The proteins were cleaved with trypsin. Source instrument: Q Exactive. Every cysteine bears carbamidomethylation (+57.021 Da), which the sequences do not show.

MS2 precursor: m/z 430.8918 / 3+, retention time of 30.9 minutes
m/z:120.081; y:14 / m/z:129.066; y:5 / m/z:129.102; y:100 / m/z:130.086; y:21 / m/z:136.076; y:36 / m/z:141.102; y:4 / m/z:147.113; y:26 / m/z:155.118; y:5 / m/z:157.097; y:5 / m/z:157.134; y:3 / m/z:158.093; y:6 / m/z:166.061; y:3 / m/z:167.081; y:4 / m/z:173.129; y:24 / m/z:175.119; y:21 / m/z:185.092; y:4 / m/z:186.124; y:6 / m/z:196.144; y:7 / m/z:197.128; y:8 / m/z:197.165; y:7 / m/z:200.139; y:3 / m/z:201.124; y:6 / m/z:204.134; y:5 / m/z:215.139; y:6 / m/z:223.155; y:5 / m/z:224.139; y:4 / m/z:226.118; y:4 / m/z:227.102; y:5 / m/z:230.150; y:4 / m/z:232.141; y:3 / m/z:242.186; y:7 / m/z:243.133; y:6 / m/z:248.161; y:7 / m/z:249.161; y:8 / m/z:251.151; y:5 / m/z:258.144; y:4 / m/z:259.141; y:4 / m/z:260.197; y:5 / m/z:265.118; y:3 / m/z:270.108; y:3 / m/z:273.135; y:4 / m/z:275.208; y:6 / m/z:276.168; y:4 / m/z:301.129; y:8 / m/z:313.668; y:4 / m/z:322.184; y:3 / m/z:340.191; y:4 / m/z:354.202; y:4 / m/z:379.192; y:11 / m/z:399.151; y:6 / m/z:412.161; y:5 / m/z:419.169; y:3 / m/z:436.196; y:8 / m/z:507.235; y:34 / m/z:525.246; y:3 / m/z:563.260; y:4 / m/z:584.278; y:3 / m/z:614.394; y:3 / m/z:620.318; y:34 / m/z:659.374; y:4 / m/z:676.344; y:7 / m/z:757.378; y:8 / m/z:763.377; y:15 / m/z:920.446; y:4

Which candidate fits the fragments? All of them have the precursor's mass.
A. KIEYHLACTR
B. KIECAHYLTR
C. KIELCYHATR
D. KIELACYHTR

The answer is A. Ion matches (b and y): 10 for A, 5 for B, 5 for C and 5 for D.

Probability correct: 99%
Peak labels:
imm Y: 136.08
y1-NH3: 158.09
y1: 175.12
b2: 242.19
y2-NH3: 259.14
y2: 276.17
b3-NH3: 354.20
y6++: 379.19
y3-NH3: 419.17
y3: 436.20
y4: 507.24
y8++: 525.25
y5: 620.32
y6: 757.38
y7: 920.45